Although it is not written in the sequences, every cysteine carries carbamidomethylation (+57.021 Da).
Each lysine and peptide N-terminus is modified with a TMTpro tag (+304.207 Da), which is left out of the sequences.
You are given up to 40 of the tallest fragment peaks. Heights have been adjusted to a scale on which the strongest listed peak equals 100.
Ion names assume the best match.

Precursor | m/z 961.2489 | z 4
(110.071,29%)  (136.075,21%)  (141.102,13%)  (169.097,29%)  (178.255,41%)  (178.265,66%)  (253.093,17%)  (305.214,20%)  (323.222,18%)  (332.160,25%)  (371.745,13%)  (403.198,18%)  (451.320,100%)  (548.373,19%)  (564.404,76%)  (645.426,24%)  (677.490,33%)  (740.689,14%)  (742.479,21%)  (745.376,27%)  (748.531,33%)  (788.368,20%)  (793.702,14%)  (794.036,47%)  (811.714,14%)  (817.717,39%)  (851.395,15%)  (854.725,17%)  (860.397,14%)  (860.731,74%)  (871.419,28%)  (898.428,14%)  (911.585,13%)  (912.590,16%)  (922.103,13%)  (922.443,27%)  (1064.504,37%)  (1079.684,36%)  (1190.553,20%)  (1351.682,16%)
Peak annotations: y1 451.320; y2 564.404; y3 677.490; y4 748.531; y5 911.585; y7 1079.684; b8 1351.682; b17^3+ 793.702; b19^3+ 860.397; int(PAY) 332.160; int(APAY) 403.198; H immonium 110.071; Y immonium 136.075; whole tag 305.214
Peptide: QFRDEELEHHDTGLDHDAELAPAYALLK
Est. probability: 90%
Close rivals: none found
Modified residues: only the fixed ones | Elemental formula: C158[13C]14H263N41[15N]4O54 | Theoretical neutral mass: 3840.9568 Da | Precursor error: +2.5 ppm | Share of listed intensity explained: 40% | Backbone bonds with an ion: 9 of 27 | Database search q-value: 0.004 | From protein: NADPH-dependent 3-demethoxyubiquinone 3-hydroxylase, mitochondrial (Coq7, P97478) | Organism: Mus musculus | Observed mass: 3840.966 Da

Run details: Species: Mus musculus. Sample details: material: heart. Proteins were digested with trypsin. Spectra were acquired by HCD fragmentation; the instrument was Orbitrap Fusion Lumos.